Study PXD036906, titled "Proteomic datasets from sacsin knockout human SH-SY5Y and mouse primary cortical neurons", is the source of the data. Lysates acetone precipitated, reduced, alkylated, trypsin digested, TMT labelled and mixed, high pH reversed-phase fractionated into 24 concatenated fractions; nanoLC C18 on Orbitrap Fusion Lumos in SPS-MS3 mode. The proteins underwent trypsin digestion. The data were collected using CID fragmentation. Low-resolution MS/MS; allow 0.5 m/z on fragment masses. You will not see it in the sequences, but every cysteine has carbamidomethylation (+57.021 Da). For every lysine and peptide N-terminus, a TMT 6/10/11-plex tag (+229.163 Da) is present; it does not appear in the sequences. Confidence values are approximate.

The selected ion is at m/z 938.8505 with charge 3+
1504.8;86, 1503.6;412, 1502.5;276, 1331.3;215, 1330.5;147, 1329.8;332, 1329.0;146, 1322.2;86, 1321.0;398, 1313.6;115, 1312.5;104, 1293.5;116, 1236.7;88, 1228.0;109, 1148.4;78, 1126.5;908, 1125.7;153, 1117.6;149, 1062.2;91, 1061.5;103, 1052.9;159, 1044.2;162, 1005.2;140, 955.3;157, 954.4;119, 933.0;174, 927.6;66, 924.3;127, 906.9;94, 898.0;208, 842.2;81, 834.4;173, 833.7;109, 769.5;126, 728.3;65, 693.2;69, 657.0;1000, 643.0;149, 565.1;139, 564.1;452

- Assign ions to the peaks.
  y4 = 564.1 | y5 = 693.2 | y9 = 1148.4 | y12 = 1502.5 | y15++ = 1044.2 | y18++ = 1236.7 | b4 = 728.3 | b5 = 842.2 | b6 = 955.3 | b7 = 1312.5 | b7++ = 657.0 | b9++ = 769.5 | b10++ = 834.4 | b11++ = 898.0 | b12++ = 954.4 | b13++ = 1005.2 | b14++ = 1061.5 | b15++ = 1126.5 | b18++ = 1321.0 | b15-NH3++ or b15-H2O++ = 1117.6 | parent-H2O+++ = 933.0 | y4 isotope = 565.1

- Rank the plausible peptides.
  * LQQENLKPQEQLTLEPYER, confident

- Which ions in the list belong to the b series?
  b4, b5, b6, b7, b9, b10, b11, b12, b13, b14, b15 and b18.

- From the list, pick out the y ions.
  y4, y5, y9, y12, y15 and y18.

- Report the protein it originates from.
  RNA 2'-O-methyltransferase FBLL1 (Fbll1, Q80WS3), residues 280 to 298.

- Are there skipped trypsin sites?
  No missed cleavages.